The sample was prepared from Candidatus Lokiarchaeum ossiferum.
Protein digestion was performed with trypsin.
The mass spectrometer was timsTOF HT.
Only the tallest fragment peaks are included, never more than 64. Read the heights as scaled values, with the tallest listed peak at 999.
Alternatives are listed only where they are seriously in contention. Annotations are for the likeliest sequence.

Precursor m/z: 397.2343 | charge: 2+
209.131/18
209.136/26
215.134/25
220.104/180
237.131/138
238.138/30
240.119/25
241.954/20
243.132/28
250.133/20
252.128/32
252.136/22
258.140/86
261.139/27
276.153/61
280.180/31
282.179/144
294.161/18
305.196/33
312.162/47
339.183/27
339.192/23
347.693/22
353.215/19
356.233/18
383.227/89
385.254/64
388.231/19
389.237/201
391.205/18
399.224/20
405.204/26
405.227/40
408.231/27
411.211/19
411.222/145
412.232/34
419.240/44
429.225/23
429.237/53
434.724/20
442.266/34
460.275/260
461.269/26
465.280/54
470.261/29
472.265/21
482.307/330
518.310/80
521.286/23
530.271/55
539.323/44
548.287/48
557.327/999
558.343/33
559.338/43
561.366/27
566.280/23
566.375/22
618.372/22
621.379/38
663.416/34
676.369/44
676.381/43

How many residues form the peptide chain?
It contains 7 residues.

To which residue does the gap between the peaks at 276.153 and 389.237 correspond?
Taking the difference yields 113.084, in agreement with leucine or isoleucine (L/I), residue mass 113.084.

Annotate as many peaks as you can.
- 276.15: y2 +EK
- 389.24: y3 +L
- 460.28: y4 +A
- 557.33: y5 +P
- 347.69: y6++ +H
- 237.13: b2 +VH
- 405.23: b4 +PA
- 518.31: b5 +L
- 258.14: y2-H2O
- 442.27: y4-H2O
- 539.32: y5-H2O
- 676.38: y6-H2O
- 339.18: y6-NH3++
- 209.14: a2
- 388.23: precursor-H2O++
- 243.13: internal LE
- 282.18: internal PAL
- 411.22: internal PALE
- 419.24: internal HPAL

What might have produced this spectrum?
  VHPALEK (99%)

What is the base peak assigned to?
Peak at m/z 557.327, assigned y5: the last 5 residues (PALEK), charge 1+.

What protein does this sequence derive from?
Uncharacterized protein (NEF87_004536, A0ABY6HXJ6), residues 57 to 63.